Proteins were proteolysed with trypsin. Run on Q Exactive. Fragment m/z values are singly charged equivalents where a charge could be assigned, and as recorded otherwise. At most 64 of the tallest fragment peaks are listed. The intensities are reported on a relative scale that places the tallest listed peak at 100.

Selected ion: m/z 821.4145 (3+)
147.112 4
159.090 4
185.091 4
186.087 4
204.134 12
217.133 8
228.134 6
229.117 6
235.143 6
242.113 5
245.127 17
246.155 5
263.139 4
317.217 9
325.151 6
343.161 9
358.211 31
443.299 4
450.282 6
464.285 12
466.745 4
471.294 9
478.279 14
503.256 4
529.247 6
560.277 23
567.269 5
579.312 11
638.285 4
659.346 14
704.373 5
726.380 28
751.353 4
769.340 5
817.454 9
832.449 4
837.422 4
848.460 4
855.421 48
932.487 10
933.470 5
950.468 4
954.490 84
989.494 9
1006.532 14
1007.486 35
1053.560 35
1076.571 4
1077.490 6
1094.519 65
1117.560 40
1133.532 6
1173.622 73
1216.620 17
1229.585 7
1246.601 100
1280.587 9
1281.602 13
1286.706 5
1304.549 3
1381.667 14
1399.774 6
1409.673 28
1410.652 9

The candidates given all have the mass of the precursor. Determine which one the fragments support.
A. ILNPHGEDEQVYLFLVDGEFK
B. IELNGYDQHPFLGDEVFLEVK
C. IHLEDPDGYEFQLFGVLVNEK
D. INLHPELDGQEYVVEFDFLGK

D = INLHPELDGQEYVVEFDFLGK. Looking at matched b and y ions, we get 4 for A, 1 for B, 1 for C and 20 for D.

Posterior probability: 0.99
Fragment annotation: 1246.601 b_11, 954.490 y_8, 855.421 y_7, 1117.560 b_10, 1053.560 y_9, 726.380 y_6, 1409.673 b_12, 1216.620 y_10, 478.279 b_4, 1381.667 a_12, 464.285 y_4, 204.134 y_2, 579.312 y_5, 932.487 b_8, 989.494 b_9, 817.454 b_7, 317.217 y_3, 1229.585 b_11-NH3, 235.143 int. YV-CO, 229.117 int. LD, 450.282 a_4, 228.134 b_2, 704.373 b_6, 186.087 int. GQ, 147.112 y_1, 466.745 b_8++, 263.139 int. YV